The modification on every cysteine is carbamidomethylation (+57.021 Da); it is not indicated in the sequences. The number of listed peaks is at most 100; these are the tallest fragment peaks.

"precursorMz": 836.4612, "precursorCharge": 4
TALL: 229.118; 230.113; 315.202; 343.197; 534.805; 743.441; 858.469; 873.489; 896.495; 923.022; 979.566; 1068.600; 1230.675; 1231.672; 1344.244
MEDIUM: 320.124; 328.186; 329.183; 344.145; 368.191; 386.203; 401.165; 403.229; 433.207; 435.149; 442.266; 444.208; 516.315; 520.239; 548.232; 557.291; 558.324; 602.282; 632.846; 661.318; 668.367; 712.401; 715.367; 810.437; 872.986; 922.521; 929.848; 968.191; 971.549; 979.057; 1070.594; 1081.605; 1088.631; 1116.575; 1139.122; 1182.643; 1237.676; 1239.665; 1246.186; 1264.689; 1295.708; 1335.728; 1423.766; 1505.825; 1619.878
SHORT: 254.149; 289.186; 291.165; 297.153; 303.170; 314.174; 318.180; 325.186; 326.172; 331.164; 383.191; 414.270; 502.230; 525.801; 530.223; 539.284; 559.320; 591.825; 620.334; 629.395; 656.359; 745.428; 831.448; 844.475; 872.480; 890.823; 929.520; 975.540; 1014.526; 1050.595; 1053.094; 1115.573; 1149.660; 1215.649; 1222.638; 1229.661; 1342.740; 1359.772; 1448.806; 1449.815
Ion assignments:
291.17: y3 +GSK
558.32: y6 +GPL
743.44: y8 +GK
858.47: y9 +D
971.55: y10 +I
1068.60: y11 +P
534.81: y11^2
1182.64: y12 +N
591.83: y12^2
1239.67: y13 +G
620.33: y13^2
712.40: y15^2 +AL
975.54: y20^2
1088.63: y22^2 +LL
1246.19: y25^2 +GEE
1295.71: y26^2 +V
1344.24: y27^2 +P
896.50: y27^3
929.52: y28^3 +V
230.11: b3 +TGA
343.20: b4 +I
442.27: b5 +V
557.29: b6 +D
656.36: b7 +V
1050.60: y11-H2O
525.80: y11-H2O^2
1222.64: y13-NH3
1335.73: y14-NH3
668.37: y14-NH3^2
1619.88: y17-H2O
810.44: y17-H2O^2
1237.68: y25-NH3^2
325.19: b4-H2O
539.28: b6-H2O
844.48: b17-H2O^2
315.20: a4
414.27: a5
229.12: internal ID
254.15: internal PVG
326.17: internal PID
328.19: internal IVD
383.19: internal PVGE
929.85: y28^3 M+1
Call: TGAIVDVPVGEELLGRVVDALGNPIDGKGPLGSK
Probability: 99%
Alternatives: none
Bonds covered: 18 of 33
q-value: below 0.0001
From protein: ATP synthase subunit alpha (atp5fa1, Q08BA1)
Measured neutral mass: 3341.816 Da

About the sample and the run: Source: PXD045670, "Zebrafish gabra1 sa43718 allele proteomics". Species: Danio rerio. The sample: material: whole brain homogenate. Proteins were digested with trypsin. The experiment used Q Exactive as its mass spectrometer.